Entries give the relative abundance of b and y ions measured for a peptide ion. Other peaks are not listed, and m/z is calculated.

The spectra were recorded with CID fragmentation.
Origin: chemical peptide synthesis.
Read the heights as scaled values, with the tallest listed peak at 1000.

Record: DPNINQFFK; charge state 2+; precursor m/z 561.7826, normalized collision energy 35
213.087 : 80 <b2>, 294.181 : 130 <y2>, 327.130 : 180 <b3>, 342.179 : 10 <y5 2+>, 398.721 : 10 <y6 2+>, 440.214 : 320 <b4>,
441.250 : 180 <y3>, 455.743 : 170 <y7 2+>, 504.269 : 430 <y8 2+>, 554.257 : 10 <b5>, 569.308 : 70 <y4>, 682.315 : 90 <b6>,
683.351 : 1000 <y5>, 796.435 : 250 <y6>, 829.384 : 120 <b7>, 910.478 : 160 <y7>, 976.452 : 110 <b8>

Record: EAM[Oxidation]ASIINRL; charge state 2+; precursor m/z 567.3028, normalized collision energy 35
288.203 : 100 <y2>, 348.122 : 40 <b3>, 402.246 : 600 <y3>, 419.159 : 40 <b4>, 467.263 : 170 <y8 2+>, 501.755 : 410 <b9 2+>,
506.192 : 50 <b5>, 515.330 : 1000 <y4>, 619.276 : 80 <b6>, 628.414 : 380 <y5>, 715.446 : 420 <y6>, 732.360 : 70 <b7>,
786.483 : 220 <y7>, 846.403 : 10 <b8>, 933.519 : 30 <y8>

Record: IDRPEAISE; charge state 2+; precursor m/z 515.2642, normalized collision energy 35
148.060 : 20 <y1>, 235.092 : 470 <y2>, 348.177 : 40 <y3>, 385.219 : 70 <b3>, 398.222 : 80 <b7 2+>, 401.209 : 50 <y7 2+>,
419.214 : 20 <y4>, 441.738 : 220 <b8 2+>, 458.722 : 10 <y8 2+>, 611.315 : 40 <b5>, 645.309 : 60 <y6>, 682.352 : 110 <b6>,
795.436 : 1000 <b7>, 801.410 : 50 <y7>, 882.468 : 230 <b8>

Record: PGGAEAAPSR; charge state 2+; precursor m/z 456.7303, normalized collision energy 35
155.081 : 130 <b2>, 175.119 : 40 <y1>, 212.103 : 240 <b3>, 262.151 : 30 <y2>, 283.140 : 390 <b4>, 359.204 : 670 <y3>,
408.204 : 20 <y9 2+>, 412.183 : 510 <b5>, 430.241 : 680 <y4>, 483.220 : 230 <b6>, 501.278 : 1000 <y5>, 554.257 : 280 <b7>,
630.321 : 740 <y6>, 651.310 : 10 <b8>, 701.358 : 130 <y7>, 738.342 : 20 <b9>, 758.379 : 470 <y8>, 815.401 : 520 <y9>

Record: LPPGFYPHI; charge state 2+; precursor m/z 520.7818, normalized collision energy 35
211.144 : 220 <b2>, 269.161 : 20 <y2>, 308.197 : 20 <b3>, 366.214 : 30 <y3>, 415.713 : 420 <y7 2+>, 455.235 : 90 <b8 2+>,
464.240 : 920 <y8 2+>, 512.287 : 40 <b5>, 529.277 : 20 <y4>, 675.350 : 20 <b6>, 676.345 : 20 <y5>, 733.367 : 40 <y6>,
830.420 : 1000 <y7>

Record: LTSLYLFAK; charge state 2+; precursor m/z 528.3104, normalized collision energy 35
215.139 : 240 <b2>, 218.150 : 20 <y2>, 365.218 : 90 <y3>, 415.255 : 30 <b4>, 421.245 : 40 <y7 2+>, 471.768 : 10 <y8 2+>,
478.302 : 80 <y4>, 578.318 : 20 <b5>, 641.366 : 240 <y5>, 691.403 : 40 <b6>, 754.450 : 90 <y6>, 838.471 : 20 <b7>,
841.482 : 1000 <y7>, 909.508 : 20 <b8>, 942.529 : 70 <y8>

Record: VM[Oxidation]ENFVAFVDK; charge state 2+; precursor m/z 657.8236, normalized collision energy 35
247.111 : 140 <b2>, 262.140 : 160 <y2>, 361.208 : 190 <y3>, 376.154 : 70 <b3>, 413.229 : 10 <y7 2+>, 490.197 : 60 <b4>,
508.277 : 300 <y4>, 579.314 : 450 <y5>, 608.289 : 250 <y10 2+>, 637.265 : 150 <b5>, 678.382 : 290 <y6>, 736.333 : 120 <b6>,
807.371 : 90 <b7>, 825.451 : 210 <y7>, 939.493 : 280 <y8>, 954.439 : 110 <b8>, 1053.507 : 160 <b9>, 1068.536 : 1000 <y9>,
1168.534 : 50 <b10>, 1215.571 : 30 <y10>

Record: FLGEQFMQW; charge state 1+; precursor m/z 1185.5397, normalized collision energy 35
447.224 : 20 <b4>, 464.196 : 10 <y3>, 575.282 : 80 <b5>, 611.265 : 50 <y4>, 722.351 : 180 <b6>, 739.323 : 60 <y5>,
853.391 : 420 <b7>, 868.366 : 70 <y6>, 925.387 : 120 <y7>, 981.450 : 1000 <b8>, 1038.471 : 10 <y8>

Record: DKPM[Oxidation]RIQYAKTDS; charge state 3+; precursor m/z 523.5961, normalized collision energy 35
244.129 : 40 <b2>, 443.234 : 110 <b7 2+>, 450.219 : 40 <y4>, 488.217 : 30 <b4>, 541.285 : 10 <y9 2+>, 614.803 : 30 <y10 2+>,
624.332 : 60 <b10 2+>, 663.330 : 1000 <y11 2+>, 674.856 : 10 <b11 2+>, 684.320 : 30 <y6>, 732.369 : 40 <b12 2+>

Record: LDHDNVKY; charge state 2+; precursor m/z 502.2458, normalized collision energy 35
182.081 : 337 <y1>, 229.118 : 38 <b2>, 310.176 : 162 <y2>, 366.177 : 75 <b3>, 388.190 : 1000 <y6 2+>, 409.245 : 25 <y3>,
411.709 : 438 <b7 2+>, 445.704 : 500 <y7 2+>, 481.204 : 112 <b4>, 523.287 : 75 <y4>, 595.247 : 75 <b5>, 638.314 : 112 <y5>,
694.315 : 950 <b6>, 775.373 : 112 <y6>, 822.410 : 312 <b7>, 890.400 : 25 <y7>